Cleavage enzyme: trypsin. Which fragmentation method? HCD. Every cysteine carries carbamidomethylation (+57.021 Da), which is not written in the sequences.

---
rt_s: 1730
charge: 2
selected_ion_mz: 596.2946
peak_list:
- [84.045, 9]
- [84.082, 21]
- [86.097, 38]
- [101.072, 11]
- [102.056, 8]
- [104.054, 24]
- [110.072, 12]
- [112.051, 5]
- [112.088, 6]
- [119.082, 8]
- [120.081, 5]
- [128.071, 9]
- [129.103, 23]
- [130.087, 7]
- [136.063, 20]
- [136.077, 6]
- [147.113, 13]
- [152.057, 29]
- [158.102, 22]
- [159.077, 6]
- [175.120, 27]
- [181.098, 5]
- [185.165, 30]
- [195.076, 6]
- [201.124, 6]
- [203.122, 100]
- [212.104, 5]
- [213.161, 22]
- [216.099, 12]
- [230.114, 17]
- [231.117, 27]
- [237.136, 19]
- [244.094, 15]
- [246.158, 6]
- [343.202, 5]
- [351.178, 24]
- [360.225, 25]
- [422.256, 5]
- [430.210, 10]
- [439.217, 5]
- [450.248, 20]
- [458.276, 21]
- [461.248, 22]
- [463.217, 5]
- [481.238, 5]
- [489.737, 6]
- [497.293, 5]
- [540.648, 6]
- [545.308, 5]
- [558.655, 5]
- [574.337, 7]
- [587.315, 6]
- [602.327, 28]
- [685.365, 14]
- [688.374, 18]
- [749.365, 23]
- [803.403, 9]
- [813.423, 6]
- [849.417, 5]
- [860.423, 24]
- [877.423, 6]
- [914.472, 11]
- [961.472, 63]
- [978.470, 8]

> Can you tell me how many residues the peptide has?
11 residues long.

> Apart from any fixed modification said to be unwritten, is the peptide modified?
No modification to report.

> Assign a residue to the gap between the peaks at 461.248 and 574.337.
The gap is 113.089, which matches leucine or isoleucine (L/I), residue mass 113.084.

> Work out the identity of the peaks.
a2 203.122
y9 961.472
Imm-L/I 86.097
b2 231.117
y1 175.120
y8 860.423
Imm-M 104.054
y4 461.248
y6 688.374
y7 803.403
y5 574.337
Imm-R-NH3 112.088
y2 246.158
y9^2 481.238

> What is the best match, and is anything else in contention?
  MVTGDNINTAR	0.99

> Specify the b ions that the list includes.
b2.

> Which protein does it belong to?
Plasma membrane calcium-transporting ATPase 3 (ATP2B3, Q16720), residues 703 to 713; number of other genes with the same peptide: 3.

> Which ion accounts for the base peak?
m/z 203.122 is a2: the first 2 residues (MV), charge 1+, minus CO.

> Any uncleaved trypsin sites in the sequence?
No, none.